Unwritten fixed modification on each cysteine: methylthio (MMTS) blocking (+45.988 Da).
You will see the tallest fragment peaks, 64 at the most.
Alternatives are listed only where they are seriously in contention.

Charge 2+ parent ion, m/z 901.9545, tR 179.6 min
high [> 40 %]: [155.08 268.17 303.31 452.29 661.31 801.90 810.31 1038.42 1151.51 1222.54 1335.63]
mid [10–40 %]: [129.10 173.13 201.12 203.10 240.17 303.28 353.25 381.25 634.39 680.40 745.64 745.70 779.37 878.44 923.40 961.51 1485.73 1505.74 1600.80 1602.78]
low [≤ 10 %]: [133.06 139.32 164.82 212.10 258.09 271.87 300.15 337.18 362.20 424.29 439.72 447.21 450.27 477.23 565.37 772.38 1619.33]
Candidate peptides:
- SIPGILALDLCPSDTNK 99%
PTMs: only the fixed ones
Monoisotopic mass: 1801.8954 Da
Precursor error: -0.5 ppm
Share of listed intensity explained: 72%
Bonds covered: 11 of 16
Protein: Pre-mRNA-processing factor 19 (Prpf19, Q99KP6)
Location: 220-236
Observed mass: 1801.894 Da
Termini: one end was not made by the enzyme
Explained peaks:
mz,ion
1038.42,y(9)
1222.54,y(11)
661.31,y(6)
1335.63,y(12)
268.17,internal IPG
801.90,y(15)++
1151.51,y(10)
155.08,internal PG
452.29,internal PGILA
810.31,y(7)
923.40,y(8)
381.25,internal IPGI
173.13,a(2)
1602.78,y(15)
129.10,y(1)-H2O
201.12,b(2)
634.39,b(7)-H2O
1505.74,y(14)
362.20,y(3)
565.37,internal PGILAL
477.23,y(4)
300.15,internal ALD
450.27,b(5)-H2O
337.18,b(4)-H2O

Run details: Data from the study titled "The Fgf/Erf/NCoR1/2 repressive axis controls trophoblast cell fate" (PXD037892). Sample from Mus musculus. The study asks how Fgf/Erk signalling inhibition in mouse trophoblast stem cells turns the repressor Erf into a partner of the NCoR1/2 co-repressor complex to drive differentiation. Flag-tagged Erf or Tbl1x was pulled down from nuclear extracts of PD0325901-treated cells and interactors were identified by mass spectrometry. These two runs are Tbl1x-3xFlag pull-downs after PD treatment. Sample conditions: strain: TSGFP trophoblast stem cell line; material: trophoblast stem cells; genotype: Tbl1x-3xFlag overexpression; treatment: PD0325901; dose: 3 µM; extract: anti-FLAG co-immunoprecipitation of nuclear extract, on-bead digest; method: Q Exactive HF. Peptides were generated by digestion with trypsin. Which fragmentation method? HCD.